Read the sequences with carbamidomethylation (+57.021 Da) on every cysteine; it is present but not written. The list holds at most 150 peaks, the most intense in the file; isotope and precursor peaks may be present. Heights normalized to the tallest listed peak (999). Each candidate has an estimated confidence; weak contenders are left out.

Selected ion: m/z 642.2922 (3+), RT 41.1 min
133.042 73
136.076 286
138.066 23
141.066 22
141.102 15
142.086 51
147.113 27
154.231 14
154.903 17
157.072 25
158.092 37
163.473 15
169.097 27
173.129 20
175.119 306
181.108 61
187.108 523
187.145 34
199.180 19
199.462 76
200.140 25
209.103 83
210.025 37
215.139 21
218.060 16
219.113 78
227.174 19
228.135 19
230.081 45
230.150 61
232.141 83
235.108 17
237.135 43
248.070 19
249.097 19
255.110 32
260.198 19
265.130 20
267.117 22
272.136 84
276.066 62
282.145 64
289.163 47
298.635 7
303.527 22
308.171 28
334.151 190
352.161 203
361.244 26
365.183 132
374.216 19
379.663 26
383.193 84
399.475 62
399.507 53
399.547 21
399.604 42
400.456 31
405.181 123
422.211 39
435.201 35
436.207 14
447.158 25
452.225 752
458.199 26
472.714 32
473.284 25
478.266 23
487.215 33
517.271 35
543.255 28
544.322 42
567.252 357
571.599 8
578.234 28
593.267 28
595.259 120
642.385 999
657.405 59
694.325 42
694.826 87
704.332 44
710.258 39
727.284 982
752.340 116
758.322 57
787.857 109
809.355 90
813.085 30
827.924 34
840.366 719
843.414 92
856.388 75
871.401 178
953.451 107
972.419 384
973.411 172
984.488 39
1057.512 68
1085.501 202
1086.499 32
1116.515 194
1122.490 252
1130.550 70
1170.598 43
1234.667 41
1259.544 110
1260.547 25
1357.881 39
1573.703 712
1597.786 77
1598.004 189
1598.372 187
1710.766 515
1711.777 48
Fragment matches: 133.042 immonium C(cam); 136.076 immonium Y; 158.092 y1-17; 175.119 y1; 181.108 int HA-28; 187.108 a2; 199.180 int LL-28; 209.103 int HA; 227.174 int LL; 237.135 int VH; 248.070 int CD-28; 272.136 y2-17; 276.066 int CD; 289.163 y2; 308.171 int VHA; 334.151 b3-18; 352.161 b3; 405.181 b7(2+); 435.201 y3-17; 436.207 y3-17 13C; 452.225 y3; 458.199 int ADRD; 543.255 b9(2+); 567.252 y4; 694.325 b6; 710.258 y5-17; 727.284 y5; 809.355 b7; 840.366 y6; 953.451 y7; 972.419 b8; 1057.512 a9; 1085.501 b9; 1086.499 b9 13C; 1116.515 y8; 1573.703 y12; 1710.766 y13; 1711.777 y13 13C
Best hit: DVHADRDYLLCDYNR
How sure: 0.99
Modifications: only the fixed ones
Calculated monoisotopic mass: 1923.8534 Da
Precursor mass error: +0.7 ppm
Share of listed intensity explained: 60%
Bond coverage: 11 of 14
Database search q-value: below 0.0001
Protein: F-actin-capping protein subunit beta (A0A5K4F8V1)
Residues: 86-100
Protein's organism: Schistosoma mansoni
Stretches of unproven order: D1-V2, A4-R6

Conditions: This one is from Schistosoma mansoni. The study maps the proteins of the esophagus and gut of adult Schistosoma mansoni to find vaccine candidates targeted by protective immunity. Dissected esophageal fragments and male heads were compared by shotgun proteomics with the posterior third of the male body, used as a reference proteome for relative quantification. Sample conditions: material: esophageal fragment; time: adult, 45 days after mouse infection. Enzymatic digestion was performed using trypsin.